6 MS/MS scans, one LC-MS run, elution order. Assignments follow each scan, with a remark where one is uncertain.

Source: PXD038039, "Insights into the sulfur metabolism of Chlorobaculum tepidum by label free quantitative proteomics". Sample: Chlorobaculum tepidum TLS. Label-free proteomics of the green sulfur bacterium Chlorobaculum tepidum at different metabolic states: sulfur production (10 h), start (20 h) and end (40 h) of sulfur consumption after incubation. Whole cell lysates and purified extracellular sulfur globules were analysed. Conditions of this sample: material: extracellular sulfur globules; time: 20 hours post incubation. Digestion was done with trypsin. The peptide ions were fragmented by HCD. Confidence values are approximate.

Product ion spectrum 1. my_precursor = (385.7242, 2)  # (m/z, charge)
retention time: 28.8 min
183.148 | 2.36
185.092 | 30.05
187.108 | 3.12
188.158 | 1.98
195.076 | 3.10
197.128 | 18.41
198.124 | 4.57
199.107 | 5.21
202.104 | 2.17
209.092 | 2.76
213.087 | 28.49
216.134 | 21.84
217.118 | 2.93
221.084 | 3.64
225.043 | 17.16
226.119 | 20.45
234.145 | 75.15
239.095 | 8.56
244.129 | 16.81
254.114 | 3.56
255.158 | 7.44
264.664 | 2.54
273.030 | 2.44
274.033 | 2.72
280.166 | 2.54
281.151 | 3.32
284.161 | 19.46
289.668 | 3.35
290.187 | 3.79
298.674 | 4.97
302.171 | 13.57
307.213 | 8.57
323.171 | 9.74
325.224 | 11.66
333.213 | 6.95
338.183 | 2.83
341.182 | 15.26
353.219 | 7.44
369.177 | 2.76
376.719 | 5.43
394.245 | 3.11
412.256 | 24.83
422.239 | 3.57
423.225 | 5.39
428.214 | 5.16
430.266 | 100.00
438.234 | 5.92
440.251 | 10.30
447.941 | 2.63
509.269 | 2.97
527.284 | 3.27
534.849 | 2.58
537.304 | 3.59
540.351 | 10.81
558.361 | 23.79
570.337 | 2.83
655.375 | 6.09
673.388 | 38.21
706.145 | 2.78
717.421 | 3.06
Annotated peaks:
- y2-18, 216.13
- y2-17, 217.12
- y2, 234.15
- b3-18, 280.17
- p-18^2+, 376.72
- a5, 412.26
- b5-18, 422.24
- b5, 440.25
- y6-17, 527.28
- b6, 537.30
Likeliest peptide: (ac)-IAAAAPSK
Probability correct: 80%

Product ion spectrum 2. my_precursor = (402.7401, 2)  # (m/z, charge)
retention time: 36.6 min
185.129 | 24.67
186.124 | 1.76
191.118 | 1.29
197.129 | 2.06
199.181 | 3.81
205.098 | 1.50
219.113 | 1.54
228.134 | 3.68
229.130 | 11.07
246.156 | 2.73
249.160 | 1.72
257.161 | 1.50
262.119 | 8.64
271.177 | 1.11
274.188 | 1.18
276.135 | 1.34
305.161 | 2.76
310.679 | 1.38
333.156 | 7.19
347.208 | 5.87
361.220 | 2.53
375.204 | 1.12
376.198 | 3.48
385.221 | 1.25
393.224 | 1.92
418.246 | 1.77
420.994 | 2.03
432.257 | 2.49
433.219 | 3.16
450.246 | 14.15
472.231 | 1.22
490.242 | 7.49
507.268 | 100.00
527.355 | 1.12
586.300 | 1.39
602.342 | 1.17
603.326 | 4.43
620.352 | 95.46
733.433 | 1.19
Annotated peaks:
- b2, 185.13
- internal-FA-28, 191.12
- internal-GF, 205.10
- internal-FA, 219.11
- internal-IGG, 228.13
- y2-17, 229.13
- y2, 246.16
- internal-GGF, 262.12
- internal-GFA, 276.14
- y6^2+, 310.68
- internal-GGFA, 333.16
- internal-IGGF, 375.20
- y3-17, 376.20
- y3, 393.22
- y4-17, 433.22
- y4, 450.25
- y5-17, 490.24
- y5, 507.27
- y6-17, 603.33
- y6, 620.35
- y7, 733.43
Likeliest peptide: AIIGGFAR
Probability correct: 99%

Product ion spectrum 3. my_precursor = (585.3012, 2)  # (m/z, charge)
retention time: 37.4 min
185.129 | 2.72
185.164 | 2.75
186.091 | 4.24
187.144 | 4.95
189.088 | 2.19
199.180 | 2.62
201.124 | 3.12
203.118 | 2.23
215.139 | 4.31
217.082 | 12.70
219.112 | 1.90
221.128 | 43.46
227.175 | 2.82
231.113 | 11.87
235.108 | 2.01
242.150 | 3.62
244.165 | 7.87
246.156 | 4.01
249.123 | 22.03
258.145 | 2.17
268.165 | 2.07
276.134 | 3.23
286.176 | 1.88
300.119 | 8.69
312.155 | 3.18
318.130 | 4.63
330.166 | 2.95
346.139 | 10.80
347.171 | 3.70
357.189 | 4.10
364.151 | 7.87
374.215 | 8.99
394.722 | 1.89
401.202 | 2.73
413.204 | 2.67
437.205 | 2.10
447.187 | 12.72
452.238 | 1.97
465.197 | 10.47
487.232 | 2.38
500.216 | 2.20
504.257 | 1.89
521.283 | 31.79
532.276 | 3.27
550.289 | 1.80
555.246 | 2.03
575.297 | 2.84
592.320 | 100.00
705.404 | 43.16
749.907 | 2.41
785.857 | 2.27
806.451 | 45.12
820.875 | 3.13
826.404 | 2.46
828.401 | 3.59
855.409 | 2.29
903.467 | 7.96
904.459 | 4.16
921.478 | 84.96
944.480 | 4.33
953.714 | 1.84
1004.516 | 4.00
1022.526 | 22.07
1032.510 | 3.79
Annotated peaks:
- internal-IA, 185.13
- internal-TI-28, 187.14
- internal-TD-28, 189.09
- internal-TI, 215.14
- internal-TD, 217.08
- internal-AF, 219.11
- a2, 221.13
- b2-18, 231.11
- y2, 246.16
- b2, 249.12
- internal-TIA-18, 268.17
- internal-FQ, 276.13
- internal-TIA, 286.18
- internal-TDT-18, 300.12
- internal-DTI-18, 312.16
- internal-TDT, 318.13
- internal-DTI, 330.17
- b3-18, 346.14
- internal-AFQ, 347.17
- y3-17, 357.19
- b3, 364.15
- y3, 374.22
- y7-18^2+, 394.72
- internal-DTIA, 401.20
- a4, 437.21
- b4-18, 447.19
- y8-18^2+, 452.24
- b4, 465.20
- y4-17, 504.26
- y4, 521.28
- y5-17, 575.30
- y5, 592.32
- y6, 705.40
- y7, 806.45
- y8-18, 903.47
- y8-17, 904.46
- y8, 921.48
- y9-18, 1004.52
- y9, 1022.53
Likeliest peptide: FTDTIAFQAR
Probability correct: 99%

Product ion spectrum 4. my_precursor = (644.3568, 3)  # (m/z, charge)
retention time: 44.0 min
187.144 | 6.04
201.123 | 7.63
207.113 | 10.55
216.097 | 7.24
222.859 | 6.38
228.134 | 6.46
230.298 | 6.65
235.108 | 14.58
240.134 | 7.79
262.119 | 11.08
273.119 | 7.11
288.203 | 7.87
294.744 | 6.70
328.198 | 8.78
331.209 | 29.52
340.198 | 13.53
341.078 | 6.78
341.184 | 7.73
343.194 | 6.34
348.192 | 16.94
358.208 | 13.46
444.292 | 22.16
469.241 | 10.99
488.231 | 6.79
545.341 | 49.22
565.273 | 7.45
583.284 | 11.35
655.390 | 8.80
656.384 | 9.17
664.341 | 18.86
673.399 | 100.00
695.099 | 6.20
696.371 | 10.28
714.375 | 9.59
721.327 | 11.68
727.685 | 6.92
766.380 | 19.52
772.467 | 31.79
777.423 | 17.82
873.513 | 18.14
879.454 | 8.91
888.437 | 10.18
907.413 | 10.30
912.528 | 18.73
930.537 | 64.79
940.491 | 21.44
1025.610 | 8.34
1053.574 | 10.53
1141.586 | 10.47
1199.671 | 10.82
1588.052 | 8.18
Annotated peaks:
- internal-IS, 201.12
- b3, 216.10
- internal-VQ, 228.13
- b4, 273.12
- y6-18^2+, 328.20
- y3, 331.21
- internal-QTL, 343.19
- y4, 444.29
- b6-18, 469.24
- y5, 545.34
- b8-18, 583.28
- y6-18, 655.39
- y6, 673.40
- b9-18, 696.37
- b9, 714.38
- y7, 772.47
- y8, 873.51
- b11, 888.44
- y9-18, 912.53
- y9, 930.54
- y10-18, 1025.61
- b14-18, 1141.59
- y12-18, 1199.67
Likeliest peptide: AGSGLTGGISSLGTVQTLGVR
Probability correct: 99%

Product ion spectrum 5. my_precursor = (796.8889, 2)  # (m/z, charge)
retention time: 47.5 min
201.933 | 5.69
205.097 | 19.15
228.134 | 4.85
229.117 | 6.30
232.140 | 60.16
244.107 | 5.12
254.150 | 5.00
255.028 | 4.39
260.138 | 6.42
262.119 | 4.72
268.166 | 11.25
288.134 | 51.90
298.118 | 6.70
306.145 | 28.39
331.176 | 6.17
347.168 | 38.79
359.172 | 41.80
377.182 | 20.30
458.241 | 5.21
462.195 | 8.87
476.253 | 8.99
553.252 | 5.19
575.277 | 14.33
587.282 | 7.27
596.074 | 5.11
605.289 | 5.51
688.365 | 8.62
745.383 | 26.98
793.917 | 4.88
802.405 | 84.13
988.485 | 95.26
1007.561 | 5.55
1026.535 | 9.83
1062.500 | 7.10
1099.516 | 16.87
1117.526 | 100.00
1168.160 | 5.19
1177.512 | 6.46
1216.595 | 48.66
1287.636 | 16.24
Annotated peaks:
- b2, 205.10
- internal-GGI, 228.13
- internal-VE, 229.12
- y2, 232.14
- internal-WG, 244.11
- b3-18, 288.13
- b3, 306.15
- y3, 347.17
- b4-18, 359.17
- b4, 377.18
- b5-18, 458.24
- y4, 462.20
- b5, 476.25
- y5, 575.28
- b6-18, 587.28
- b6, 605.29
- y6, 688.37
- y7, 745.38
- y8, 802.41
- y9, 988.49
- y10-18, 1099.52
- y10, 1117.53
- y11, 1216.60
- y12, 1287.64
Likeliest peptide: GFTAVEWGGILDDGR
Probability correct: 99%

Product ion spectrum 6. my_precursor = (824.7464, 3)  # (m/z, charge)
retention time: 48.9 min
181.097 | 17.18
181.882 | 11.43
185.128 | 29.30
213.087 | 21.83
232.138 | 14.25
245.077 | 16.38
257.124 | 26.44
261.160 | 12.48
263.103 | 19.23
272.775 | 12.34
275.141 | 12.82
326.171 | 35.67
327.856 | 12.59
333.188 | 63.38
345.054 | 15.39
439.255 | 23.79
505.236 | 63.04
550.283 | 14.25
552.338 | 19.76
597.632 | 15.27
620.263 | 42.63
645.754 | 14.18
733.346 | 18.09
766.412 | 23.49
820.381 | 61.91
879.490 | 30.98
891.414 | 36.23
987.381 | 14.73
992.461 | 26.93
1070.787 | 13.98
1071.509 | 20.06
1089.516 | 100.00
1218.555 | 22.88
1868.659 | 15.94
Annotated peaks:
- b2, 185.13
- internal-PD, 213.09
- y2, 232.14
- internal-DE, 245.08
- internal-AGQ, 257.12
- internal-IF, 261.16
- internal-FD, 263.10
- internal-PDI, 326.17
- y3, 333.19
- internal-PDIL, 439.26
- y5, 505.24
- internal-PDILI, 552.34
- y6, 620.26
- y7, 733.35
- b8, 766.41
- y8, 820.38
- b9, 879.49
- y9, 891.41
- y10, 992.46
- y11-18, 1071.51
- y11, 1089.52
- y12, 1218.56
Likeliest peptide: AIAGQPDILIFDEPTASLDGDTGR
Probability correct: 99%